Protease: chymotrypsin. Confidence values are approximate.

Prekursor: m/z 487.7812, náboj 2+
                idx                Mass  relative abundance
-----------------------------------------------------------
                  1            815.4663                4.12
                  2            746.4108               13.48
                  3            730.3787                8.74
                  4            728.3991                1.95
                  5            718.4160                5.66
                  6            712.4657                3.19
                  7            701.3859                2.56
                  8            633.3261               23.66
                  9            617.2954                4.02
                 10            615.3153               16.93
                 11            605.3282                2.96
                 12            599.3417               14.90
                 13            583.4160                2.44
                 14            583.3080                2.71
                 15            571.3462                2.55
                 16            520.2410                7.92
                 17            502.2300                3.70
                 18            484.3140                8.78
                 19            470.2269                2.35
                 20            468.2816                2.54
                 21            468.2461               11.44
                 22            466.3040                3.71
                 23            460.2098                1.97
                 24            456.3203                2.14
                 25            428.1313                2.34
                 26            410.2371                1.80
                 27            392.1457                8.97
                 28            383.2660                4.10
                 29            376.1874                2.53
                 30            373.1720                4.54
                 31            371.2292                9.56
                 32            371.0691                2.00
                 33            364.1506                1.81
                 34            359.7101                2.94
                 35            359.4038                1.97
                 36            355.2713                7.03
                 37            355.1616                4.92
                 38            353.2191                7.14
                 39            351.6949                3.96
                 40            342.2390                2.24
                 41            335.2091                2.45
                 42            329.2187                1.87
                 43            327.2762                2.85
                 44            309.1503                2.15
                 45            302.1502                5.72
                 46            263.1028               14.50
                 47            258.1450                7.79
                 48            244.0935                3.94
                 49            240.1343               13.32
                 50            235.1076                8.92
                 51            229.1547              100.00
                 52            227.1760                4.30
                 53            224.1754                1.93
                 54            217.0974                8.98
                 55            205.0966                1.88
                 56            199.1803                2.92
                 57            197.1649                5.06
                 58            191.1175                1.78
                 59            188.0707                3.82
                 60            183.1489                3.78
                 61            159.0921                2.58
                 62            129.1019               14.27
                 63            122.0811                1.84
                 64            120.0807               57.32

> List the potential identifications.
- FDEKLLPL - almost certain

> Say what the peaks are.
F immonium: 120.0807
int. LL-CO: 199.1803
int. LL: 227.1760
y2: 229.1547
a2: 235.1076
int. EK-H2O: 240.1343
int. EK: 258.1450
b2: 263.1028
y3: 342.2390
int. EKL-H2O: 353.2191
int. DEK-H2O: 355.1616
int. KLL: 355.2713
a3: 364.1506
int. EKL: 371.2292
int. DEK: 373.1720
b3: 392.1457
int. EKLL: 484.3140
b4-H2O: 502.2300
b4: 520.2410
y5: 583.4160
a5: 605.3282
b5-H2O: 615.3153
b5: 633.3261
y6: 712.4657
a6: 718.4160
b6-H2O: 728.3991
b6: 746.4108